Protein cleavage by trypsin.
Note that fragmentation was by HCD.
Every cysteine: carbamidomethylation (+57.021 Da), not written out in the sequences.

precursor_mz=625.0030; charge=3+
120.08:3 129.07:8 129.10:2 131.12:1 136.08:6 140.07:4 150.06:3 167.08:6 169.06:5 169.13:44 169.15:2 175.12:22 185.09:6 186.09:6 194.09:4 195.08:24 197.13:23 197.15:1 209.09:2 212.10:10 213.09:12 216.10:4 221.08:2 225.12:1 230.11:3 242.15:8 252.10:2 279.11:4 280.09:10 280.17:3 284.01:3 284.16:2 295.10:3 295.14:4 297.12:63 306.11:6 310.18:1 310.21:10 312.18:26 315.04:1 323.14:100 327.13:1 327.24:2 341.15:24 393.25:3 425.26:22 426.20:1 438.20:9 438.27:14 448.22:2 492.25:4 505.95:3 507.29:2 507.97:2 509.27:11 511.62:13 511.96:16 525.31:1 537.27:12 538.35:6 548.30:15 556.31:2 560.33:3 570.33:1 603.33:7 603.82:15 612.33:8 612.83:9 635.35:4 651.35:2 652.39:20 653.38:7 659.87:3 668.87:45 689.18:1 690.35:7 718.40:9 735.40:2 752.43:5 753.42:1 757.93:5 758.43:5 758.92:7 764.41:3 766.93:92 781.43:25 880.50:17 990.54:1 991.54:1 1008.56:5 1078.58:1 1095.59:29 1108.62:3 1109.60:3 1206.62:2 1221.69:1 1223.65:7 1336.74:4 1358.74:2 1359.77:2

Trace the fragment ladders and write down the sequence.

Precursor neutral mass is 1871.987 Da (m/z 625.0030, charge state 3+).

Reading from the C-terminal end, the y series starts at water plus a proton (19.018):
y1 175.12: +156.10 = R
y2 312.18: +137.06 = H
y3 425.26: +113.08 = L/I
y4 538.35: +113.09 = L/I
y5 652.39: +114.04 = N
y6 781.43: +129.04 = E
y7 880.50: +99.07 = V
y8 1008.56: +128.06 = Q
y9 1095.59: +87.03 = S
y10 1223.65: +128.06 = Q
y11 1336.74: +113.09 = L/I
Taking the last y ion from MH+ leaves 536.25 = a gap, not read here

b ladder as read from the N-terminus, with a proton (1.007) as the base:
b2 213.09: +212.08 = a gap that fits D + P (order open)
b3 341.15: +128.06 = Q
b4 438.20: +97.05 = P
b5 537.27: +99.07 = V

These steps get as far as [gap 212.08]QPVLQSQVENLLHR, leaving the gaps open. L stands for leucine or isoleucine, which have the same mass.

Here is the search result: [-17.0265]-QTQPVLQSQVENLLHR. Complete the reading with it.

Gap 212.08 -> [-17.0265]-QT (212.080)
Peptide mass: 1871.985 Da (calculated).

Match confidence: 99%
Assigned peaks:
ion	m/z
int(PV-CO)	169.13
y1	175.12
a2	185.09
b2-H2O	195.08
int(PV)	197.13
int(TQ-H2O)	212.10
b2	213.09
int(QS)	216.10
int(TQ)	230.11
int(LQ)	242.15
int(PVL)	310.21
y2	312.18
b3-H2O	323.14
b3	341.15
y3	425.26
b4	438.20
int(QPVL)	438.27
a5	509.27
y13(3+)	511.62
y13(3+) isotope	511.96
int(PVLQS)	525.31
b5	537.27
y4	538.35
y9(2+)	548.30
y10-H2O(2+)	603.33
y10-NH3(2+)	603.82
y10(2+)	612.33
y10(2+) isotope	612.83
y5	652.39
y11-H2O(2+)	659.87
y11(2+)	668.87
y12(2+)	718.40
y13-H2O(2+)	757.93
y13-NH3(2+)	758.43
y6-NH3	764.41
y13(2+)	766.93
y6	781.43
y7	880.50
y8-H2O	990.54
y8-NH3	991.54
y8	1008.56
y9	1095.59
y10-NH3	1206.62
y10	1223.65
y11	1336.74